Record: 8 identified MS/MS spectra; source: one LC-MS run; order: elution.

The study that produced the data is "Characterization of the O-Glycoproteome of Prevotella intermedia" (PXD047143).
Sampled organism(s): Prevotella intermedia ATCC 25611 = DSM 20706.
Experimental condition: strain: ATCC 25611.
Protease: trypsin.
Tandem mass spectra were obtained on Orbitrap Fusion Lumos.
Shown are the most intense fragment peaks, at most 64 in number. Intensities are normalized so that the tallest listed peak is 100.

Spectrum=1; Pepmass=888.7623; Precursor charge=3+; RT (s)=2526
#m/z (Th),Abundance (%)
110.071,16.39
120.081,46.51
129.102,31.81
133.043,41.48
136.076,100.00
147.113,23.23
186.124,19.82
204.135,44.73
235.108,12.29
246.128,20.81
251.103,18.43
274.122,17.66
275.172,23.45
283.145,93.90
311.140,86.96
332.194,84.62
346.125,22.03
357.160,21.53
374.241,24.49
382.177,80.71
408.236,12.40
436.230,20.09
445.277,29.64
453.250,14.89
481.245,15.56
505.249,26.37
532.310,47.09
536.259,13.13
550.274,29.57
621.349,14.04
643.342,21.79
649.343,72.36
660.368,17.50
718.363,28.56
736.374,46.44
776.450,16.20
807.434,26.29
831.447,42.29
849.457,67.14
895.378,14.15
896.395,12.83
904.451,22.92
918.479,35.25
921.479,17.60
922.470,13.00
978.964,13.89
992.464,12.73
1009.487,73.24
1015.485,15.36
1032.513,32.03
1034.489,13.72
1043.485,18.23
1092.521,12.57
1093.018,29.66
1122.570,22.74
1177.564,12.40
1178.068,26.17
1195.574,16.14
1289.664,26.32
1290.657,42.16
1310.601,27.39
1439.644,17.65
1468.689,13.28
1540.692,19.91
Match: FYAVVELEGDHDPSNNTTSTINIK
Estimated probability: 0.90
Theoretical neutral mass: 2663.2715 Da
Neutral mass: 2663.265 Da
Labelled peaks:
imm(H)	110.071
imm(F)	120.081
y1-H2O	129.102
imm(Y)	136.076
y1	147.113
a2	283.145
b2	311.140
y3	374.241
b3	382.177
a4	453.250
b4	481.245
y7	776.450
y20++	1092.521
y20++ 13C	1093.018
y12	1289.664

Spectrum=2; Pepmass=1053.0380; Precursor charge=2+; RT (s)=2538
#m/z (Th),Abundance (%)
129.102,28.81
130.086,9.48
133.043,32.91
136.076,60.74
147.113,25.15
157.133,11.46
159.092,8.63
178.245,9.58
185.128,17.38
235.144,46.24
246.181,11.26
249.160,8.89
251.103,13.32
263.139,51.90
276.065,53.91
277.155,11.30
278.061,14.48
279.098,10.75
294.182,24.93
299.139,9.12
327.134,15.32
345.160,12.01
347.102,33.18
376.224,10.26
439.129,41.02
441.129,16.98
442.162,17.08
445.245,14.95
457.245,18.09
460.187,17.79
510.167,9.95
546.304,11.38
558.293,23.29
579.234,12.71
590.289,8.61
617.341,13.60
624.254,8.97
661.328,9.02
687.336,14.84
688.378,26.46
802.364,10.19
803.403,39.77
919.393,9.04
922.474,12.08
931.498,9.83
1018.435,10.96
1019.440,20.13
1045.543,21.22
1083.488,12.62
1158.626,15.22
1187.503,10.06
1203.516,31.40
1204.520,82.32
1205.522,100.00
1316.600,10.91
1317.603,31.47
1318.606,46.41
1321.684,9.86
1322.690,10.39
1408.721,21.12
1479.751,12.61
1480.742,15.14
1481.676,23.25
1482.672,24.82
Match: YVLSYASYINKDAAGGWVK
Estimated probability: 0.99
Theoretical neutral mass: 2104.0629 Da
Neutral mass: 2104.061 Da
Labelled peaks:
y1-H2O	129.102
y1-NH3	130.086
imm(Y)	136.076
y1	147.113
imm(W)	159.092
a2	235.144
y2	246.181
b2	263.139
b3	376.224
b4-H2O	445.245
y9-H2O++	457.245
y5	546.304
y6	617.341
y7	688.378
y8	803.403
y9	931.498
y10	1045.543
y11	1158.626
y12	1321.684
y12 13C	1322.690
y13	1408.721
y14	1479.751
y14 13C	1480.742

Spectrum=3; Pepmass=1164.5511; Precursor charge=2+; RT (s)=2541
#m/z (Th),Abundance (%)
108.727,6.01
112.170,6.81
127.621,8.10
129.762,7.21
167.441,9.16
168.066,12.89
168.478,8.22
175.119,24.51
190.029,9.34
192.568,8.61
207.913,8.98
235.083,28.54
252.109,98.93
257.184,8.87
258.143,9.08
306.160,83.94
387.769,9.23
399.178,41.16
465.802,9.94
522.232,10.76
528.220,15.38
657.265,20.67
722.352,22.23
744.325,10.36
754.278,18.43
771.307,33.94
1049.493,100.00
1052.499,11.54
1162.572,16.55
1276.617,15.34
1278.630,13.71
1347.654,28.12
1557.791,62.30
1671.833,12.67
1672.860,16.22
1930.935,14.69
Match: NHFEENPIANIPTESITDMR
Estimated probability: 0.99
Theoretical neutral mass: 2327.0852 Da
Source protein: GLPGLI family protein (CTI18_11985, A0A2G8I7Y4)
Neutral mass: 2327.088 Da
Labelled peaks:
y1	175.119
b2-NH3	235.083
b2	252.109
y2	306.160
b3	399.178
y4	522.232
b4	528.220
b5	657.265
y6	722.352
b6-NH3	754.278
b6	771.307
y9	1049.493
y10	1162.572
y11	1276.617
y12	1347.654
y14	1557.791
y15	1671.833

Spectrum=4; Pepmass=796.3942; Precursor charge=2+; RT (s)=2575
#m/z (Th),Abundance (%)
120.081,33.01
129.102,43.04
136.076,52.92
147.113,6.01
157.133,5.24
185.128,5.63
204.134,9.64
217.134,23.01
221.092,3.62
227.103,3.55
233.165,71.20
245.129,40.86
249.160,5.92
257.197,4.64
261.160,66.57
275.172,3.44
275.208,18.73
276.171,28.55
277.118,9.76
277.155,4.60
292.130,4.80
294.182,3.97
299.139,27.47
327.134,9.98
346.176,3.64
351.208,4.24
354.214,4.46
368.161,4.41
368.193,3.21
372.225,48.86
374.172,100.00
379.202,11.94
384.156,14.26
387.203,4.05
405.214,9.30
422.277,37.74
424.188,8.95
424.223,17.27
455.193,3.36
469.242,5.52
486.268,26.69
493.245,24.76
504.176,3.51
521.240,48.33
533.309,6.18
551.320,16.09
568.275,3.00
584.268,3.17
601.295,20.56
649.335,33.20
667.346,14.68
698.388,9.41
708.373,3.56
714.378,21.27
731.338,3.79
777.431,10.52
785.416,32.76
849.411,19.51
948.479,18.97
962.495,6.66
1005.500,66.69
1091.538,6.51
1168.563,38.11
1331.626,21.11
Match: FLYYGYALDNPAGK
Estimated probability: 0.99
Theoretical neutral mass: 1590.7718 Da
Neutral mass: 1590.774 Da
Labelled peaks:
imm(F)	120.081
y1-H2O	129.102
imm(Y)	136.076
y1	147.113
internal-AL-CO	157.133
internal-AL	185.128
y2	204.134
internal-YG	221.092
a2	233.165
internal-LY-CO	249.160
b2	261.160
y3	275.172
internal-LY	277.155
internal-GYA	292.130
internal-YY-CO	299.139
internal-YY	327.134
y4-H2O	354.214
y4	372.225
internal-YYG	384.156
internal-GYAL	405.214
b3	424.223
internal-YGYA	455.193
y5-NH3	469.242
y5	486.268
y6-NH3	584.268
y6	601.295
y7	714.378
y8	785.416
y9	948.479
y10	1005.500
y11	1168.563
y12	1331.626

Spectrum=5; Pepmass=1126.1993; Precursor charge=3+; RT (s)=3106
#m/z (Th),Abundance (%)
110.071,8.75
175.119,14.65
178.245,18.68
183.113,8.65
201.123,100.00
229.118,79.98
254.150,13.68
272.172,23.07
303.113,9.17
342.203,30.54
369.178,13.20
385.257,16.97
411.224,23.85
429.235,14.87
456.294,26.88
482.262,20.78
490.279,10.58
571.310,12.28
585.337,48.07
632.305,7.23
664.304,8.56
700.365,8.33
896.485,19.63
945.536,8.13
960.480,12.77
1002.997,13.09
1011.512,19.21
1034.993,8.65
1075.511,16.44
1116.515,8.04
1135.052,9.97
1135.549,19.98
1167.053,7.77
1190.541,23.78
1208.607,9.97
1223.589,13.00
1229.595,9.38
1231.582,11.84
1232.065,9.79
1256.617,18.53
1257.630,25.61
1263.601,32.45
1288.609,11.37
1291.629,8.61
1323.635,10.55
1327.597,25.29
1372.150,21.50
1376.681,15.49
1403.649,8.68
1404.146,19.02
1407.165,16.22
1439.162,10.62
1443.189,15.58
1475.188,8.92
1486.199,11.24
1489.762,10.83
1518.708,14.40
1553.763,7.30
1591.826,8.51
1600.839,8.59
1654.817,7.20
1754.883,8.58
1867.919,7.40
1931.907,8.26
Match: DILSAAC(+57.02)ALETYHNYTLLHDDLM(+15.99)DEAPLR
Estimated probability: 0.99
Theoretical neutral mass: 3375.5751 Da
Neutral mass: 3375.576 Da
Labelled peaks:
imm(H)	110.071
y1	175.119
a2	201.123
b2	229.118
internal-AAC(+57.02)	303.113
b3	342.203
y3	385.257
b4-H2O	411.224
b4	429.235
y4	456.294
b5-H2O	482.262
b6	571.310
y5	585.337
y11-CH4SO++	632.305
y11++	664.304
y6	700.365
y8-CH4SO	896.485
y8	960.480
y17-CH4SO++	1002.997
y9-CH4SO	1011.512
y17++	1034.993
y9	1075.511
y18++	1116.515
y19-CH4SO++	1135.052
y19-CH4SO++ 13C	1135.549
y19++	1167.053
y10	1190.541
y20++	1231.582
y11-CH4SO	1263.601
y22-CH4SO++	1291.629
y22++	1323.635
y11	1327.597
y12-CH4SO	1376.681
y23++	1403.649
y23++ 13C	1404.146
y24-CH4SO++	1407.165
y24++	1439.162
y13-CH4SO	1489.762
y13	1553.763
y14	1654.817
y16-CH4SO	1867.919
y16	1931.907

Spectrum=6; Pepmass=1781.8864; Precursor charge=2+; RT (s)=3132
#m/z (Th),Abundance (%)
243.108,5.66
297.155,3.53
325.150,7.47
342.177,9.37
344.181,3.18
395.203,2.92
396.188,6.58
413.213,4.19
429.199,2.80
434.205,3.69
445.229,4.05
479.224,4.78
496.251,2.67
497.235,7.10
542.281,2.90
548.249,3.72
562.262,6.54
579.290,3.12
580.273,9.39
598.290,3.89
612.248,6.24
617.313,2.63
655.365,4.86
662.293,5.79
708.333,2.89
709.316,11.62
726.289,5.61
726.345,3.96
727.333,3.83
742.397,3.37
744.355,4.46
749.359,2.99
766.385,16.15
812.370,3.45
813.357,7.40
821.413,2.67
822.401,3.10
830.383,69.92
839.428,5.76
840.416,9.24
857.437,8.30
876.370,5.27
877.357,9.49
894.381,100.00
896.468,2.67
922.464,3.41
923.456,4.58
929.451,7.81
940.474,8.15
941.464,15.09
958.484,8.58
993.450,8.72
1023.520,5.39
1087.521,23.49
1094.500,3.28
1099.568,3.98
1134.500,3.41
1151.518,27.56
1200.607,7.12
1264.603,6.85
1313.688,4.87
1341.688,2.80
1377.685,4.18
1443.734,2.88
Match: QNVATTELTPTETLLSATNAELIGTVPANNM(+15.99)M(+15.99)GK
Estimated probability: 0.90
Theoretical neutral mass: 3561.7542 Da
Neutral mass: 3561.758 Da
Labelled peaks:
b2	243.108
b3-NH3	325.150
b3	342.177
internal-TEL	344.181
b4-H2O	395.203
b4-NH3	396.188
b4	413.213
internal-TPTE	429.199
y4-CH4SO	434.205
internal-TTEL	445.229
b5-H2O	496.251
b5-NH3	497.235
internal-PTETL	542.281
y5-CH4SO	548.249
y5	612.248
internal-PTETLL	655.365
y6-CH4SO	662.293
y6	726.289
b7-H2O	726.345
b7-NH3	727.333
b7	744.355
y8-CH4SO	830.383
b8-H2O	839.428
b8-NH3	840.416
b8	857.437
y8-NH3	877.357
y8	894.381
y9-CH4SO	929.451
b9-H2O	940.474
b9-NH3	941.464
b9	958.484
y9	993.450
y11-CH4SO	1087.521
y10	1094.500
y11-NH3	1134.500
y11	1151.518
y12-CH4SO	1200.607
y12	1264.603
y13-CH4SO	1313.688
y13	1377.685

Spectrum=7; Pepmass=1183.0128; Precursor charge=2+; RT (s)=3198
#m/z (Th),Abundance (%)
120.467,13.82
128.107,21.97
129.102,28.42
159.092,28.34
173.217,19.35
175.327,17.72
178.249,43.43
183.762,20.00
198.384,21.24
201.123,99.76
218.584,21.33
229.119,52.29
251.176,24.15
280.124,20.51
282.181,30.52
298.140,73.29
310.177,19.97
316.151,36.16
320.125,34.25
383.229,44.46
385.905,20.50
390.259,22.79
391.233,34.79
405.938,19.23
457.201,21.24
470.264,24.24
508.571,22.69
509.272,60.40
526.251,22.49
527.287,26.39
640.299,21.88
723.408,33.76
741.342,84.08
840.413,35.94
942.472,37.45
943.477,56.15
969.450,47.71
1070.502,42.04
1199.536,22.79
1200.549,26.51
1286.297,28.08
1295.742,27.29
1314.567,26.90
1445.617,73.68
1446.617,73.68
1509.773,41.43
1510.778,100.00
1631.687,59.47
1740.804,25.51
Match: DISVDGFWMDETEVTNSEYK
Estimated probability: 0.99
Theoretical neutral mass: 2364.0104 Da
Neutral mass: 2364.011 Da
Labelled peaks:
y1-H2O	129.102
imm(W)	159.092
a2	201.123
b2	229.119
b3-H2O	298.140
y2	310.177
b3	316.151
internal-DGF	320.125
y4	526.251
y5	640.299
y6	741.342
y7	840.413
y8	969.450
y9	1070.502
y10	1199.536
y10 13C	1200.549
y11	1314.567
y12	1445.617
y12 13C	1446.617
y13	1631.687

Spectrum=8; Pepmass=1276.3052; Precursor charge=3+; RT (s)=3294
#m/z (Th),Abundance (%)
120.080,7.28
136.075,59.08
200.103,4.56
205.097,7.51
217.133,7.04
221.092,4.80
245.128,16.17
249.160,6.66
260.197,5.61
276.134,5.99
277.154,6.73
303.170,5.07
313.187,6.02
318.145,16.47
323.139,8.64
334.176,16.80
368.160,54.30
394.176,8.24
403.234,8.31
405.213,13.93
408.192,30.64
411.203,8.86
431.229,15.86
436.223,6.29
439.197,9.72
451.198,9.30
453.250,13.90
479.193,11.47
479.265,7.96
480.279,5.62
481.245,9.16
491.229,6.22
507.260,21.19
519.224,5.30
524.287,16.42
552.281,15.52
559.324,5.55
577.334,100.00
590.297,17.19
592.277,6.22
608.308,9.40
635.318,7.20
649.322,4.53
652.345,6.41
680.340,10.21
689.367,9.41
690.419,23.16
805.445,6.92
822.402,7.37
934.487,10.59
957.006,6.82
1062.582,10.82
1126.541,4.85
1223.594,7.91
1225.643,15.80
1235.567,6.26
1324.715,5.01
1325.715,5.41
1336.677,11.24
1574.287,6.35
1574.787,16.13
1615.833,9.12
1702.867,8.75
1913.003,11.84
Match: FGYLAQPFYVTVDNQGNPLSGSFVYKEDIPGYLK
Estimated probability: 0.99
Theoretical neutral mass: 3825.8930 Da
Neutral mass: 3825.894 Da
Labelled peaks:
imm(F)	120.080
imm(Y)	136.075
internal-AQ	200.103
b2	205.097
internal-PF-CO	217.133
internal-GY	221.092
internal-PF	245.128
internal-YL-CO	249.160
y2	260.197
internal-YL	277.154
internal-LAQ	313.187
internal-PGY	318.145
internal-GYL	334.176
b3	368.160
internal-GYLA	405.213
internal-PFY	408.192
internal-IPGY	431.229
a4	453.250
y4	480.279
b4	481.245
internal-PFYV	507.260
a5	524.287
b5	552.281
y5	577.334
internal-PFYVT	608.308
a6	652.345
b6	680.340
y6	690.419
y7	805.445
y8	934.487
y17++	957.006
y9	1062.582
y10	1225.643
y11	1324.715
y11 13C	1325.715
y28++	1574.287
y28++ 13C	1574.787
y14	1615.833
y15	1702.867
y17	1913.003